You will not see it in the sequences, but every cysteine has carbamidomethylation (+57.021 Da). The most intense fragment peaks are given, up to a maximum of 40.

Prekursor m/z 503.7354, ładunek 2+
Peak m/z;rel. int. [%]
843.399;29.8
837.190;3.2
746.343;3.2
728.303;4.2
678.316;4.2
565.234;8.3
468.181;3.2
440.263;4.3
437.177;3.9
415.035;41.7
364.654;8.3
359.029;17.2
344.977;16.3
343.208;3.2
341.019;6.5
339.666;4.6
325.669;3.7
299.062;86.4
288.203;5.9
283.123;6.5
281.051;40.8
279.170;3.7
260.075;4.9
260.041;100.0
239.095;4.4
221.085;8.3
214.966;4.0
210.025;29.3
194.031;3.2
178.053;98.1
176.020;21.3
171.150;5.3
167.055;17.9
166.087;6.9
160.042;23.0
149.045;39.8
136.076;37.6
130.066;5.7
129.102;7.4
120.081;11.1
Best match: YPDSHQLF, uncertain
Labelled peaks:
m/z 120.08: imm. F
m/z 136.08: imm. Y
m/z 166.09: y(1)
m/z 279.17: y(2)
m/z 364.65: b(6)^2
m/z 728.30: b(6)
m/z 746.34: y(6)
m/z 843.40: y(7)

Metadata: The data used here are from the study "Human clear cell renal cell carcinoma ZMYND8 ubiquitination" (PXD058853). The sample originates from Homo sapiens. Sample conditions: strain: HEK293T; material: cell lysate immunoprecipitate; genotype: overexpression of tagged ZMYND8, ubiquitin and SPOP. Digestion was done with trypsin. Spectrometer: LTQ Orbitrap Elite. Charge deconvolution was applied to those fragments whose charge was readable.